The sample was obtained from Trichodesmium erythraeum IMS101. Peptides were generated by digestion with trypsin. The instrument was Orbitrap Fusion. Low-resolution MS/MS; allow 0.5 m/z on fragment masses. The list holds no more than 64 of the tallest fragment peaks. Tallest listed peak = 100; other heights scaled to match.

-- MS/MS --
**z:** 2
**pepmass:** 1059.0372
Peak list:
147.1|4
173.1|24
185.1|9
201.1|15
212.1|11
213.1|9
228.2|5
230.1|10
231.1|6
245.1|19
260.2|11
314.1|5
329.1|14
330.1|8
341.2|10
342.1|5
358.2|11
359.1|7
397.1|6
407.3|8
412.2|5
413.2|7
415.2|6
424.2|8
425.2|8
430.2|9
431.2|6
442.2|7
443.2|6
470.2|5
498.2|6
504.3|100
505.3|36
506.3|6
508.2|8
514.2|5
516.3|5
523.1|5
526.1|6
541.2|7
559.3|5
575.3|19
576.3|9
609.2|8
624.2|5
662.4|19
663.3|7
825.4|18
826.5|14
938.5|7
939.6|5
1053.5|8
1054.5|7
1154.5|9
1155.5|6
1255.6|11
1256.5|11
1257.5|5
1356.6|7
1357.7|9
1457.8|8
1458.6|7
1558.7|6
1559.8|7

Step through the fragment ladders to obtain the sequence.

The precursor has m/z 1059.0372 and charge 2+, which gives a neutral mass of 2116.060 Da.

Take water plus a proton (19.018) as the start and read the y series from the C-terminus:
y1 147.1: +128.1 = K/Q
y2 260.2: +113.1 = L/I
y3 407.3: +147.1 = F
y4 504.3: +97.0 = P
y5 575.3: +71.0 = A
y6 662.4: +87.1 = S
y7 825.4: +163.0 = Y
y8 938.5: +113.1 = L/I
y9 1053.5: +115.0 = D
y10 1154.5: +101.0 = T
y11 1255.6: +101.1 = T
y12 1356.6: +101.0 = T
y13 1457.8: +101.2 = T
y14 1558.7: +100.9 = T
From the end of the y ladder to the whole peptide (MH+): 558.4 = a gap that this step does not resolve

b ladder from the N-terminus, baseline proton = 1.007:
b2 201.1: +200.1 = a mass that would fit A + E, or L/I + S, or T + V
b3 329.1: +128.0 = K/Q
b4 430.2: +101.1 = T
b5 559.3: +129.1 = E

Combined: (200.1 Da)(K/Q)TETTTTTDLYSAPFL(K/Q). These steps give only the mass of each gap. Each L may be isoleucine.

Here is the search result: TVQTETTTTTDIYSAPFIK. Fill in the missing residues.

The gap of 200.1 is TV, calculated 200.116.
The whole peptide comes to 2116.058 Da, against 2116.060 measured.

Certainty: 99%
Explained peaks: 147.1 (y1) | 260.2 (y2) | 407.3 (y3) | 504.3 (y4) | 575.3 (y5) | 662.4 (y6) | 825.4 (y7) | 938.5 (y8) | 1053.5 (y9) | 1154.5 (y10) | 1255.6 (y11) | 1356.6 (y12) | 1457.8 (y13) | 1558.7 (y14) | 201.1 (b2) | 329.1 (b3) | 430.2 (b4) | 559.3 (b5) | 412.2 (b4-18) | 413.2 (b4-17) | 541.2 (b5-18) | 173.1 (a2) | 505.3 (y4 13C) | 576.3 (y5 13C) | 663.3 (y6 13C) | 939.6 (y8 13C) | 1155.5 (y10 13C) | 1256.5 (y11 13C) | 1458.6 (y13 13C)